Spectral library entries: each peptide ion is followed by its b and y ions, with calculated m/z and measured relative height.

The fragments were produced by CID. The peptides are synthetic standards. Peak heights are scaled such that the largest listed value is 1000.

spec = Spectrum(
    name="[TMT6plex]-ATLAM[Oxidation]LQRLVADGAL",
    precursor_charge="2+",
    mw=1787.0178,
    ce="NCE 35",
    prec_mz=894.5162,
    mz=[301.207, 446.225, 515.339, 586.376, 622.373, 671.908, 707.426, 733.412, 764.940, 793.450, 814.478, 828.969, 846.496, 1273.693, 1342.808, 1413.845, 1487.825],
    rel=[18, 36, 18, 36, 36, 109, 164, 545, 1000, 91, 73, 291, 18, 18, 36, 36, 36],
    ann=["b1", "y5", "b3", "b4", "b9++", "b10++", "b11++", "b5", "b12++", "b13++", "y8", "b14++", "b6", "y12", "b10", "b11", "y14"]
)

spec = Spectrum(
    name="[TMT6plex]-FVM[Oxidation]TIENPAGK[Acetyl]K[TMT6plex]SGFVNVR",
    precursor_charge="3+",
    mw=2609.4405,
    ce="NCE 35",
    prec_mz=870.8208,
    mz=[274.187, 377.239, 388.230, 476.307, 487.299, 568.343, 623.342, 634.367, 681.906, 691.389, 717.425, 724.390, 765.951, 778.421, 822.973, 837.474, 887.494, 917.021, 944.036, 960.537, 966.517, 989.048, 994.560, 1062.582, 1068.078, 1080.560, 1112.116, 1117.612, 1135.678, 1169.137, 1177.612, 1218.672, 1248.650, 1305.784, 1362.806, 1433.843, 1475.777, 1530.895, 1644.938, 1773.981],
    rel=[10, 300, 70, 260, 80, 80, 70, 100, 340, 170, 80, 160, 1000, 350, 580, 190, 320, 360, 450, 110, 310, 50, 420, 150, 260, 380, 130, 410, 120, 120, 20, 410, 60, 80, 200, 30, 30, 70, 40, 20],
    ann=["y2", "b1", "y3", "b2", "y4", "y8++", "b3", "y5", "y10++", "y6", "y11++", "b4", "y12++", "y7", "y13++", "b5", "y14++", "b12++", "y15++", "b13++", "b6", "b14++", "y16++", "b15++", "y17++", "b7", "b16++", "y18++", "y8", "b17++", "b8", "b18++", "b9", "y9", "y10", "y11", "b11", "y12", "y13", "y14"]
)

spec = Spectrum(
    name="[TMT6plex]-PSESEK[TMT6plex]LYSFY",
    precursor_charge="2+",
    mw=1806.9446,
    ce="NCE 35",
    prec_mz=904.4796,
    mz=[329.150, 414.255, 525.297, 543.298, 558.819, 579.245, 615.361, 630.330, 692.329, 696.892, 740.408, 741.372, 759.372, 813.943, 1049.587, 1116.630, 1178.630, 1229.714, 1265.661, 1392.777, 1394.704, 1479.810, 1481.736],
    rel=[20, 40, 20, 160, 330, 10, 530, 50, 10, 1000, 690, 320, 180, 750, 180, 50, 40, 60, 200, 30, 30, 20, 40],
    ann=["y2", "b2", "y6++", "b3", "b6++", "y4", "b7++", "b4", "y5", "b8++", "b9++", "y10++", "b5", "b10++", "y6", "b6", "y7", "b7", "y8", "b8", "y9", "b9", "y10"]
)

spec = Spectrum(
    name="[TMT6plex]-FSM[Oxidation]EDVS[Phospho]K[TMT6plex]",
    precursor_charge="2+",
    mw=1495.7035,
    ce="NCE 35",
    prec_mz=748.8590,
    mz=[376.276, 377.239, 443.710, 464.271, 517.227, 543.274, 560.743, 611.306, 642.343, 740.349, 757.369, 855.376, 886.412, 954.444, 1033.447, 1120.479, 1121.442],
    rel=[380, 170, 20, 70, 30, 140, 40, 50, 330, 230, 40, 1000, 20, 150, 10, 60, 30],
    ann=["y1", "b1", "y5++", "b2", "y6++", "y2", "y7++", "b3", "y3", "b4", "y4", "b5", "y5", "b6", "y6", "y7", "b7"]
)

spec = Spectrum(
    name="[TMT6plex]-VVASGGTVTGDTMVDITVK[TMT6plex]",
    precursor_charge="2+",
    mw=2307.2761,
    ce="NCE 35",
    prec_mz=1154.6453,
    mz=[329.239, 376.276, 428.307, 475.344, 499.344, 576.392, 586.376, 625.847, 643.398, 654.358, 689.476, 700.419, 704.881, 801.467, 804.503, 833.450, 900.535, 903.571, 990.530, 1001.583, 1034.612, 1058.604, 1135.659, 1173.631, 1250.686, 1274.679, 1307.708, 1405.719, 1408.755, 1504.788, 1507.824, 1608.872, 1619.815, 1665.893, 1722.915, 1732.899, 1809.947, 1833.947, 1880.984, 1933.015, 1980.052],
    rel=[80, 390, 300, 190, 370, 480, 250, 40, 130, 10, 1000, 190, 10, 560, 380, 20, 550, 280, 20, 430, 170, 120, 930, 820, 130, 120, 460, 240, 640, 290, 210, 120, 740, 130, 230, 260, 210, 120, 210, 150, 180],
    ann=["b1", "y1", "b2", "y2", "b3", "y3", "b4", "y9++", "b5", "y10++", "y4", "b6", "y11++", "b7", "y5", "y14++", "b8", "y6", "y18++", "b9", "y7", "b10", "y8", "b11", "y9", "b12", "y10", "b13", "y11", "b14", "y12", "y13", "b15", "y14", "y15", "b16", "y16", "b17", "y17", "b18", "y18"]
)

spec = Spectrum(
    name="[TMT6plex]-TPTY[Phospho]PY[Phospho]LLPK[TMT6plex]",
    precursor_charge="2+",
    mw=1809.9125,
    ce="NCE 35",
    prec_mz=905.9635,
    mz=[331.218, 376.276, 473.328, 520.293, 529.318, 586.413, 641.808, 692.332, 699.497, 740.858, 772.348, 869.401, 942.526, 1039.579, 1112.430, 1225.515, 1282.609, 1338.599, 1383.656, 1435.651, 1480.709],
    rel=[300, 160, 820, 30, 100, 160, 10, 50, 30, 110, 640, 30, 60, 1000, 10, 80, 120, 350, 90, 40, 340],
    ann=["b1", "y1", "y2", "y6++", "b3", "y3", "y7++", "y8++", "y4", "y9++", "b4", "b5", "y5", "y6", "b6", "b7", "y7", "b8", "y8", "b9", "y9"]
)

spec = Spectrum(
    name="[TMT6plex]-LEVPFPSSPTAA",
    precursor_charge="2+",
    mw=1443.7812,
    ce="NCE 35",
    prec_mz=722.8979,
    mz=[343.254, 359.193, 446.225, 472.297, 571.365, 630.309, 668.418, 815.486, 874.430, 912.539, 973.499, 999.571, 1086.603],
    rel=[27, 205, 55, 27, 438, 630, 27, 1000, 343, 14, 14, 123, 534],
    ann=["b1", "y4", "y5", "b2", "b3", "y7", "b4", "b5", "y9", "b6", "y10", "b7", "b8"]
)

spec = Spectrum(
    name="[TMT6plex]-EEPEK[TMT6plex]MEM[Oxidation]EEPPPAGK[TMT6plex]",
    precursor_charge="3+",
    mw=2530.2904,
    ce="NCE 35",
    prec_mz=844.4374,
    mz=[301.197, 349.724, 359.213, 376.276, 398.250, 433.297, 488.255, 504.334, 601.387, 666.349, 698.440, 714.351, 739.867, 795.493, 804.388, 868.910, 909.481, 917.436, 924.535, 1022.528, 1053.578, 1078.518, 1202.649, 1736.812],
    rel=[69, 138, 34, 34, 345, 69, 138, 69, 276, 172, 276, 69, 103, 1000, 276, 1000, 69, 241, 34, 138, 34, 34, 69, 103],
    ann=["y4++", "y5++", "b1", "y1", "y6++", "y2", "b2", "y3", "y4", "b7++", "y5", "b4", "b8++", "y6", "b9++", "b10++", "y12++", "b11++", "y7", "y14++", "y8", "b15++", "b6", "b10"]
)

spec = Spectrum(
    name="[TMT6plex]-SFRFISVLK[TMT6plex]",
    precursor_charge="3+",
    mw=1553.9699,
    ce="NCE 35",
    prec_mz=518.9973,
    mz=[310.690, 317.202, 376.276, 384.224, 440.766, 464.271, 484.282, 489.360, 533.816, 588.428, 590.358, 620.372, 675.460, 788.544, 880.524, 935.613, 1066.625, 1179.709],
    rel=[500, 53, 684, 158, 105, 105, 211, 1000, 263, 316, 316, 105, 579, 132, 26, 105, 53, 53],
    ann=["b3++", "b1", "y1", "b4++", "b5++", "b2", "b6++", "y2", "b7++", "y3", "b8++", "b3", "y4", "y5", "b5", "y6", "b7", "b8"]
)

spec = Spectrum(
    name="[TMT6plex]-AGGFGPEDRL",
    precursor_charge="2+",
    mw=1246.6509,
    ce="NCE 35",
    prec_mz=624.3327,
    mz=[288.203, 301.207, 343.677, 358.229, 403.230, 415.250, 474.233, 532.273, 558.785, 562.319, 619.340, 686.347, 716.393, 833.415, 845.435, 890.437, 947.458, 960.462],
    rel=[577, 115, 38, 77, 577, 115, 38, 38, 769, 423, 154, 154, 77, 77, 923, 77, 231, 1000],
    ann=["y2", "b1", "y6++", "b2", "y3", "b3", "y9++", "y4", "b9++", "b4", "b5", "y6", "b6", "y7", "b7", "y8", "y9", "b8"]
)

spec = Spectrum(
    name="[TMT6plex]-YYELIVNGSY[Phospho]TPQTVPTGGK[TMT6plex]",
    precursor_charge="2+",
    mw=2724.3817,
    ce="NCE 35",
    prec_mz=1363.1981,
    mz=[393.234, 433.297, 490.319, 556.297, 591.366, 685.339, 688.419, 729.366, 772.882, 787.488, 798.424, 801.392, 858.414, 888.535, 907.948, 911.508, 964.490, 1010.576, 1016.594, 1021.032, 1085.553, 1113.646, 1124.619, 1167.085, 1181.640, 1214.694, 1268.672, 1457.724, 1511.702, 1544.756, 1601.777, 1612.750, 1715.820, 1814.889, 1837.861, 1927.973, 1938.909, 2041.057],
    rel=[30, 40, 70, 40, 30, 210, 1000, 230, 20, 120, 220, 10, 20, 140, 20, 380, 40, 340, 50, 30, 60, 500, 220, 20, 110, 190, 100, 110, 110, 70, 180, 200, 130, 150, 60, 30, 30, 30],
    ann=["b1", "y2", "y3", "b2", "y4", "b3", "y5", "y11++", "y12++", "y6", "b4", "y13++", "y14++", "y7", "y15++", "b5", "y16++", "b6", "y8", "y17++", "y18++", "y9", "b7", "y19++", "b8", "y10", "b9", "y11", "b10", "y12", "y13", "b11", "y14", "y15", "b13", "y16", "b14", "y17"]
)

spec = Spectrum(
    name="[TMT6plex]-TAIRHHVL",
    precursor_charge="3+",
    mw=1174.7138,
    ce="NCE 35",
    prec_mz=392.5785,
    mz=[231.170, 336.224, 368.229, 404.753, 473.283, 522.817],
    rel=[30, 20, 10, 90, 1000, 80],
    ann=["y2", "b4++", "y3", "b5++", "b6++", "b7++"]
)